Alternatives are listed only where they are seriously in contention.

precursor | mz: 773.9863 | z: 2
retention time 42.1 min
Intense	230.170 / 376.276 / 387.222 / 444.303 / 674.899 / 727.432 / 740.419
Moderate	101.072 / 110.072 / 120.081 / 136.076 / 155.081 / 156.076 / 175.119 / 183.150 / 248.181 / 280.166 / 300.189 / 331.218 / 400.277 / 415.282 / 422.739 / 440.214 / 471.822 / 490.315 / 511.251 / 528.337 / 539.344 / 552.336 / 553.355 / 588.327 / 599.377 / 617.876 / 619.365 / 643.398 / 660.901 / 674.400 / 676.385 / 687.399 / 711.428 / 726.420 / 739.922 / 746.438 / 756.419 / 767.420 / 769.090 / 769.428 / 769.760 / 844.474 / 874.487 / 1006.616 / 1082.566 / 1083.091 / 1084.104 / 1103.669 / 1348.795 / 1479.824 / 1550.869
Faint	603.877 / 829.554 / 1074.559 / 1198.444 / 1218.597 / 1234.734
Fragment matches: 376.276 is y1; 539.344 is y2; 1006.616 is y7; 1103.669 is y8; 552.336 is y8++; 331.218 is b1; 444.303 is b2; 136.076 is imm(Y); 230.170 is whole tag
Best hit: [TMT6plex]-TLPPGTIVYK[TMT6plex]
Chance of being right: 99%
PTMs: a TMT 6/10/11-plex tag on the N-terminus and a TMT 6/10/11-plex tag on K10 | Formula: C68[13C]8H125N13[15N]2O18 | Calculated mass: 1545.9536 Da | Protein: Beta-glucuronidase (Gusb, P06760) | Position in protein: 179-188 | Taxon: Rattus norvegicus | Residues whose order the peaks leave open: P4-V8

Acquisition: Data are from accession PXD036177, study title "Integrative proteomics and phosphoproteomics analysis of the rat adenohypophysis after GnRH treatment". Sample species: Rattus norvegicus. Experimental condition: material: adenohypophysis; multiplexed conditions: negative control and GnRH (gonadorelin) treated. Proteolysis was carried out with trypsin. MS2 spectra: HCD, acquired on Q Exactive HF.